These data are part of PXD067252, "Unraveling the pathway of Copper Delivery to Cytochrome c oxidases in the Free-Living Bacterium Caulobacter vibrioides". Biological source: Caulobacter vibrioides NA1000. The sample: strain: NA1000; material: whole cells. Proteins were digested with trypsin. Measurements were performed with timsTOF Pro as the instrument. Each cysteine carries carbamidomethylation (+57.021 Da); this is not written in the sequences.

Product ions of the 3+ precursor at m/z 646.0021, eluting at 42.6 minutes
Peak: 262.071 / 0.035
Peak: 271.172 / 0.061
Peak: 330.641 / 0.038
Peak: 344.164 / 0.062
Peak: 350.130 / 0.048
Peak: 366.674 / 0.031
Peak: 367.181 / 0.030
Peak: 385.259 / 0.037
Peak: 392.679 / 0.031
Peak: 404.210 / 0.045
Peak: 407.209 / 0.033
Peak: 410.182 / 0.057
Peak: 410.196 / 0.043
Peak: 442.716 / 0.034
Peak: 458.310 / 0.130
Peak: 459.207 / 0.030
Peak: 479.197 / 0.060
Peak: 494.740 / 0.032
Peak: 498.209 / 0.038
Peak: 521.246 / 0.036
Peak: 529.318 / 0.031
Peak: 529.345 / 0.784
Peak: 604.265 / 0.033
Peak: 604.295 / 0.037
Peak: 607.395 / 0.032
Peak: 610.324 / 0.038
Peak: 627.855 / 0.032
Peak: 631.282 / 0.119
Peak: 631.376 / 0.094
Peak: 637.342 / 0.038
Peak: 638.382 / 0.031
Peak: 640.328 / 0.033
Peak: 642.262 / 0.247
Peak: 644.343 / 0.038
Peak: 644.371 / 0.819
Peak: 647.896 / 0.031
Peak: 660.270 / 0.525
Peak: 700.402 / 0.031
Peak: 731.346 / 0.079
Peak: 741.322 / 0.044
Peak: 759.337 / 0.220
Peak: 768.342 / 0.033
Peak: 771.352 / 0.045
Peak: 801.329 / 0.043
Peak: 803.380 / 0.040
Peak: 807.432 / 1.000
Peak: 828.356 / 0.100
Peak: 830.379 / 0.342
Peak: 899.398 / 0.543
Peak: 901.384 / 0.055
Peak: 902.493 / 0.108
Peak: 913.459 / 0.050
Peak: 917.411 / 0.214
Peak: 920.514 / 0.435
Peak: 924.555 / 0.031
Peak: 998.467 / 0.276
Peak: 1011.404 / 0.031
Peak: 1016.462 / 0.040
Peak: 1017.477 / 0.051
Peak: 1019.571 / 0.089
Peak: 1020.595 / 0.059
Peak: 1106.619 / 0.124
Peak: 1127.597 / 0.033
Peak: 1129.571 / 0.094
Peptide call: GAHSGSYVASVLYDAGLIR (confidence 0.99)
Molecular formula: C86H134N24O27
Bond coverage: 10 of 18
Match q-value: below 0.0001
Species: Caulobacter vibrioides
Stretches of unproven order: G1-G5, S6-Y7, G16-R19
Marked peaks: 458.310 is y4+, 529.345 is y5+, 644.371 is y6+, 807.432 is y7+, 920.514 is y8+, 1019.571 is y9+, 1106.619 is y10+, 410.182 is b5+, 660.270 is b7+, 330.641 is b7++, 759.337 is b8+, 830.379 is b9+, 917.411 is b10+, 459.207 is b10++, 1016.462 is b11+, 1129.571 is b12+, 271.172 is y2-NH3+, 902.493 is y8-H2O+, 479.197 is b6-H2O+, 642.262 is b7-H2O+, 741.322 is b8-H2O+, 899.398 is b10-H2O+, 998.467 is b11-H2O+, 731.346 is a8+, 640.328 is parent-NH3+++